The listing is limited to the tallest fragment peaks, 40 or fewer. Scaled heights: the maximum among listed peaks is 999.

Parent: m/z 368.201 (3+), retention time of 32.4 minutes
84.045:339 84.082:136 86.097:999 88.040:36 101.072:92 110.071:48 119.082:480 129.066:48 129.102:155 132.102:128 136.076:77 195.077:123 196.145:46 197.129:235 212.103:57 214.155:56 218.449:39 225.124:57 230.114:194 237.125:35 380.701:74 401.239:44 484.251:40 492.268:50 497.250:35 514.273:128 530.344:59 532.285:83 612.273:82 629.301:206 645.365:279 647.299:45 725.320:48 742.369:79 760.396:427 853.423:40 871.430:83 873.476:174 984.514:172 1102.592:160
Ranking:
- TQIDDRNKL, probability 99%
Explained intensity: 62%
Backbone bonds with an ion: 5 of 8
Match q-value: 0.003
Source protein: Cohesin subunit SA-1 (STAG1, Q8WVM7)
Location: 559-567
Taxon: Homo sapiens
Observed mass: 1101.581 Da
Stretches of unproven order: T1-Q2, R6-K8
Assigned peaks:
84.045,imm Q-17
84.082,imm K-17
86.097,imm L/I
88.040,imm D
101.072,imm Q
132.102,y1
212.103,b2-18
230.114,b2
380.701,y6^2+
492.268,y8-18^2+
514.273,internal DRNK
530.344,y4
645.365,y5
760.396,y6
873.476,y7
984.514,y8-17
1102.592,p

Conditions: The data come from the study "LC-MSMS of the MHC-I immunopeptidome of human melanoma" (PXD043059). Sample: Homo sapiens. Recorded for this sample: extract: MHC class I immunoprecipitated peptides. Digestion: none; peptides measured without protease treatment. Run on orbitrap.